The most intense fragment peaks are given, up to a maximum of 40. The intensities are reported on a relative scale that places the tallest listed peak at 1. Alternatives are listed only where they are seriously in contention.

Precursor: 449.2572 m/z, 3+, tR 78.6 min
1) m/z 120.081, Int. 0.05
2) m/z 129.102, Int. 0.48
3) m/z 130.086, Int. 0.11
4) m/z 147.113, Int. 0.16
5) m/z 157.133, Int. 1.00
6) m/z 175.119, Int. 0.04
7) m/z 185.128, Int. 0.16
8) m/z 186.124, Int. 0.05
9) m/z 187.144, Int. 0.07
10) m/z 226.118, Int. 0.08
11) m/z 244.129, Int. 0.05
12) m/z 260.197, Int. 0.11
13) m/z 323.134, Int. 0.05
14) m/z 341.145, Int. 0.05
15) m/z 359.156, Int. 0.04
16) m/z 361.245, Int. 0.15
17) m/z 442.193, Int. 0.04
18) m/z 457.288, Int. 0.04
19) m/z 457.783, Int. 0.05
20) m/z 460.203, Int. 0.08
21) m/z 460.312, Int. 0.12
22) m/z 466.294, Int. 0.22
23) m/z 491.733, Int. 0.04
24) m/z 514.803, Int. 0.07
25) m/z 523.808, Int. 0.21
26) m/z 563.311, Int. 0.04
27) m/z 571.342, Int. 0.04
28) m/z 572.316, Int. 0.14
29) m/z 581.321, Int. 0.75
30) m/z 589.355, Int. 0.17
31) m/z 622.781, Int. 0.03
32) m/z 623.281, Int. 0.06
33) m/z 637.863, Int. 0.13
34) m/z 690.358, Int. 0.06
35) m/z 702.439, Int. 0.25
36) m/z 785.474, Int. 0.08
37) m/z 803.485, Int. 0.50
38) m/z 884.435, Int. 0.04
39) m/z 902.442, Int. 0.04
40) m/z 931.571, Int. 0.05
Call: AIDDKTLEVTLK (0.99)
Modifications: none | Molecular formula: C59H104N14O21 | Calculated monoisotopic mass: 1344.7500 Da | Precursor error: -0.2 ppm | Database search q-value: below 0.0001 | Organism: [Clostridium] asparagiforme | Precursor neutral mass: 1344.750 Da | Residues whose order the peaks leave open: none
Interpreted peaks: [(147.113, "y1"), (260.197, "y2"), (361.245, "y3"), (460.312, "y4"), (589.355, "y5"), (702.439, "y6"), (803.485, "y7"), (466.294, "y8^2"), (523.808, "y9^2"), (581.321, "y10^2"), (637.863, "y11^2"), (185.128, "b2"), (129.102, "y1-H2O"), (130.086, "y1-NH3"), (571.342, "y5-H2O"), (785.474, "y7-H2O"), (457.288, "y8-H2O^2"), (457.783, "y8-NH3^2"), (514.803, "y9-H2O^2"), (572.316, "y10-H2O^2"), (157.133, "a2"), (244.129, "int. DK"), (359.156, "int. DDK"), (460.203, "int. DDKT")]

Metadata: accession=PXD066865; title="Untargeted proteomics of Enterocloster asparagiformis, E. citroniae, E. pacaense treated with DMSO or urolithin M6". Sample conditions: material: cell lysate; treatment: vehicle (DMSO); time: 4 h. Proteins were cut into peptides with trypsin. Tandem mass spectra were obtained on Orbitrap Fusion.